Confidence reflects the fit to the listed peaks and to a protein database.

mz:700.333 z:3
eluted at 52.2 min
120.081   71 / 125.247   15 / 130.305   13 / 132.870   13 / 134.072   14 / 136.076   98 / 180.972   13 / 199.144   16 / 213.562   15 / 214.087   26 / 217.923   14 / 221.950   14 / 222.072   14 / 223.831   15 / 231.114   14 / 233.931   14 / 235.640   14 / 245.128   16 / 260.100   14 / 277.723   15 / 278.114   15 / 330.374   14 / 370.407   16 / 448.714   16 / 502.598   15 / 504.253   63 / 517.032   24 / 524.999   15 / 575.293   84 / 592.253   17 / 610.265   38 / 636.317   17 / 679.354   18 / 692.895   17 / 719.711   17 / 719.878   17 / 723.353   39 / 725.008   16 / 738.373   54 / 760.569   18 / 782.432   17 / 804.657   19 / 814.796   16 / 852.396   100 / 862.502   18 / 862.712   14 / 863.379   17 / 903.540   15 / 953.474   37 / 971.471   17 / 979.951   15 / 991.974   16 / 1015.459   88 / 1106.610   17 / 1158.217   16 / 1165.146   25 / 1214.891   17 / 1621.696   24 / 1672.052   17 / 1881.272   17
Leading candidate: FM(ox)DTVIFTLYNYASNQR
Match confidence: probable
Formula: C95H139N23O29S; Theoretical neutral mass: 2097.9830 Da; Explained intensity: 40%; Cleavages seen: 6 of 16; Neutral mass: 2097.977 Da
Ions assigned:
120.081   71 = F immonium / 125.247   15 = none / 130.305   13 = none / 132.870   13 = none / 134.072   14 = none / 136.076   98 = Y immonium / 180.972   13 = none / 199.144   16 = none / 213.562   15 = none / 214.087   26 = none / 217.923   14 = none / 221.950   14 = none / 222.072   14 = none / 223.831   15 = none / 231.114   14 = b2-CH4SO / 233.931   14 = none / 235.640   14 = none / 245.128   16 = none / 260.100   14 = none / 277.723   15 = none / 278.114   15 = none / 330.374   14 = none / 370.407   16 = none / 448.714   16 = none / 502.598   15 = none / 504.253   63 = y4 / 517.032   24 = none / 524.999   15 = none / 575.293   84 = y5 / 592.253   17 = b5-H2O / 610.265   38 = b5 / 636.317   17 = none / 679.354   18 = none / 692.895   17 = none / 719.711   17 = none / 719.878   17 = none / 723.353   39 = none / 725.008   16 = none / 738.373   54 = none / 760.569   18 = none / 782.432   17 = none / 804.657   19 = none / 814.796   16 = none / 852.396   100 = y7 / 862.502   18 = none / 862.712   14 = none / 863.379   17 = none / 903.540   15 = none / 953.474   37 = none / 971.471   17 = b8 / 979.951   15 = none / 991.974   16 = none / 1015.459   88 = y8 / 1106.610   17 = none / 1158.217   16 = none / 1165.146   25 = none / 1214.891   17 = none / 1621.696   24 = none / 1672.052   17 = none / 1881.272   17 = none

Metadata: Sample source (organism): Homo sapiens. Enzyme used for proteolysis: trypsin. Method used for fragmentation: HCD.